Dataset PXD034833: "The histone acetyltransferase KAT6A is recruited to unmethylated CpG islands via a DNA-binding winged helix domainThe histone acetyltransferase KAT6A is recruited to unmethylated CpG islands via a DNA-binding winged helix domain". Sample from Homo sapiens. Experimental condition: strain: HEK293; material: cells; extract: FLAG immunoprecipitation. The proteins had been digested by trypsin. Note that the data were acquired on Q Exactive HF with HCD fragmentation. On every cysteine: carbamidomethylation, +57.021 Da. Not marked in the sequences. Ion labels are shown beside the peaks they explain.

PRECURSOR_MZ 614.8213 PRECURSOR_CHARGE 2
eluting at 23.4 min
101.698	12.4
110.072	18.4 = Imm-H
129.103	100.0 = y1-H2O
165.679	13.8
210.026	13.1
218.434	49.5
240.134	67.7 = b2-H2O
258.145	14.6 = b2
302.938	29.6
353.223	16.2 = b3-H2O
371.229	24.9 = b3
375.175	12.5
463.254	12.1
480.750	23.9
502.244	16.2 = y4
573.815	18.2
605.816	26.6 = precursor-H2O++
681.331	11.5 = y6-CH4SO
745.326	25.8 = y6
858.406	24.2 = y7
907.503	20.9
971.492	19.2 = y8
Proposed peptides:
1. EKLIQDHM[Oxidation]AK	90%
Mods: oxidation on M8
Formula: C52H89N15O17S
Share of listed intensity explained: 64%
Backbone bonds with an ion: 4 of 9
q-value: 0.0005
Taxon: Homo sapiens